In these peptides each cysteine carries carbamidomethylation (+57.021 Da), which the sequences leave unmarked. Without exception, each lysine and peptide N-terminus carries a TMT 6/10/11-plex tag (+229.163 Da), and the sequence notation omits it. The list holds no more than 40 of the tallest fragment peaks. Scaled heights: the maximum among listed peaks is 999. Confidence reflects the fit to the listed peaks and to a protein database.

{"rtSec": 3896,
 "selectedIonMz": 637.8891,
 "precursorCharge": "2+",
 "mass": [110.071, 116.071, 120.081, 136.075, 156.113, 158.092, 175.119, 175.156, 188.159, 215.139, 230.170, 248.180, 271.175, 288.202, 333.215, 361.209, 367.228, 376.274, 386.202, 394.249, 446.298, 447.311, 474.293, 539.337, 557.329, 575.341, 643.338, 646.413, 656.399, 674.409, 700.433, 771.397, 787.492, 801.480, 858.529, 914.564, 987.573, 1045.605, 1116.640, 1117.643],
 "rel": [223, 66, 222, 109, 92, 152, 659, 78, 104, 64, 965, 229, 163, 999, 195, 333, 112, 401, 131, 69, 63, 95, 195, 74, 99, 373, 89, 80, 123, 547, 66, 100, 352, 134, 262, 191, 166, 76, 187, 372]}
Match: MLTVIAEIR
Assignment confidence: 0.99
Molecular formula: C54[13C]4H104N13[15N]O15S
Calculated mass: 1273.7631 Da
Cleavages seen: 8 of 8
Precursor neutral mass: 1273.764 Da
Fragment annotation: y1 +R at 175.119, y2 +I at 288.202, y6 at 700.433, y7 +T at 801.480, y8 +L at 914.564, b1 +M at 361.209, b2 +L at 474.293, b3 +T at 575.341, b4 +V at 674.409, b5 +I at 787.492, b6 +A at 858.529, b7 +E at 987.573, y1-NH3 at 158.092, y2-NH3 at 271.175, b3-H2O at 557.329, b4-H2O at 656.399, a1 at 333.215, a2 at 446.298, a4 at 646.413, int LT at 215.139, whole tag at 230.170

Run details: Proteins were digested with trypsin.